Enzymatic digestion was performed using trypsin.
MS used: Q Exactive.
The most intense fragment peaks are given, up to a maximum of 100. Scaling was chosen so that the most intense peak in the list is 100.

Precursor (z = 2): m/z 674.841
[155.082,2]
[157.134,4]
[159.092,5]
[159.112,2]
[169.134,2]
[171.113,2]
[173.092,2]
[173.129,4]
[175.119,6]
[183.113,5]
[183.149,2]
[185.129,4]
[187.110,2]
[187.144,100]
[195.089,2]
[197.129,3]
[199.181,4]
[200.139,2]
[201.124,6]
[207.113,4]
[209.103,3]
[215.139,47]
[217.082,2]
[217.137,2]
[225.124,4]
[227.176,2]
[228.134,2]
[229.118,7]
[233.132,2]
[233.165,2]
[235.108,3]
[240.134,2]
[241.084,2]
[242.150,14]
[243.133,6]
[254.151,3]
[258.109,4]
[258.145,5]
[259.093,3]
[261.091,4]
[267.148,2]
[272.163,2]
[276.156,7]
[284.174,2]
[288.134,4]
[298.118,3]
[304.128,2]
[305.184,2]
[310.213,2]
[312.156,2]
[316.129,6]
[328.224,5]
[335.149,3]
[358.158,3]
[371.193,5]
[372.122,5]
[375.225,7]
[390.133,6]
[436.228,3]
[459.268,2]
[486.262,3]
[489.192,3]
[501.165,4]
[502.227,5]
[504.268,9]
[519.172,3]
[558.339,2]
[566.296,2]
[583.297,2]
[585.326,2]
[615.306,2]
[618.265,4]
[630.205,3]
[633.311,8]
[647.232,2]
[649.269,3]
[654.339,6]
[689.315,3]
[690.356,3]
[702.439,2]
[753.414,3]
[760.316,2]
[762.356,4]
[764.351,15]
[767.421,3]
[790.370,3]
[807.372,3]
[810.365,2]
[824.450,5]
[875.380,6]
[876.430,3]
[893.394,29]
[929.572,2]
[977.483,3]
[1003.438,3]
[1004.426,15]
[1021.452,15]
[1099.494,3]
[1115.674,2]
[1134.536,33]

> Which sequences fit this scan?
TILQEMEEVEK
Assignment confidence: 0.99
Alternative assignments: none close

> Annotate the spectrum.
y2 at 276.16, y3 at 375.23, y4 at 504.27, y5 at 633.31, y6 at 764.35, y7 at 893.39, y8 at 1021.45, y9 at 1134.54, b2 at 215.14, b3 at 328.22, b5 at 585.33, y2-H2O at 258.15, y4-H2O at 486.26, y7-H2O at 875.38, y8-H2O at 1003.44, y8-NH3 at 1004.43, y8-H2O^2+ at 502.23, b2-H2O at 197.13, b3-H2O at 310.21, a2 at 187.14, int. IL-CO at 199.18, int. EV-CO at 201.12, int. IL at 227.18, int. EV at 229.12, int. EE-H2O at 241.08, int. LQ at 242.15, int. QE at 258.11, int. EE at 259.09, int. EM at 261.09, int. LQE at 371.19, int. EME-H2O at 372.12, int. EME at 390.13

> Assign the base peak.
The peak at m/z 187.144 comes from a2, that is, the first 2 residues (TI), charge 1+, minus CO.

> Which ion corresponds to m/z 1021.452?
For m/z 1021.452, the assignment is y8: the last 8 residues (QEMEEVEK), charge 1+.

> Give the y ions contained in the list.
y2, y3, y4, y5, y6, y7, y8 and y9.

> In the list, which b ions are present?
b2, b3 and b5.